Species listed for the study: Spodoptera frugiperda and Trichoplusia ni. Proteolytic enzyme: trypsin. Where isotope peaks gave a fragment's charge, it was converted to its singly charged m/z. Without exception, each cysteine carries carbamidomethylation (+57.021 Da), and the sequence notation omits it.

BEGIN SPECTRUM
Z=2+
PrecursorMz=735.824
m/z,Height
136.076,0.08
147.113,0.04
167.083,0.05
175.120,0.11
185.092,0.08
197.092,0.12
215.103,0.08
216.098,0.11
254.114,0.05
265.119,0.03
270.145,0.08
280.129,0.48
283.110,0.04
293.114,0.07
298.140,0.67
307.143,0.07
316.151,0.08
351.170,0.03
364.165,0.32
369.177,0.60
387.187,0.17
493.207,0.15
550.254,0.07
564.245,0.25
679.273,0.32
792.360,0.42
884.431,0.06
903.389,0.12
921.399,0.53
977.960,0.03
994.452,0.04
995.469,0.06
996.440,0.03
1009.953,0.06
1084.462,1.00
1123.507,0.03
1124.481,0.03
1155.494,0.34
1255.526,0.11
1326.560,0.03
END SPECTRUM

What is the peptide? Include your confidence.
[Acetyl]-ATTAYELDAEGCK
Probability correct: 0.99

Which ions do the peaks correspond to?
1084.462 -> y9 | 298.140 -> b3-H2O | 369.177 -> b4-H2O | 921.399 -> y8 | 792.360 -> y7 | 1155.494 -> y10 | 364.165 -> y3 | 679.273 -> y6 | 564.245 -> y5 | 387.187 -> b4 | 493.207 -> y4 | 903.389 -> y8-H2O | 197.092 -> b2-H2O | 316.151 -> b3 | 215.103 -> b2 | 136.076 -> immonium Y | 307.143 -> y2 | 550.254 -> b5 | 293.114 -> internal-YE | 147.113 -> y1 | 265.119 -> internal-YE-CO

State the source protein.
Partner of Y14 and mago (LOC113501787, A0A7E5WDT6, Trichoplusia ni), residues 2 to 14.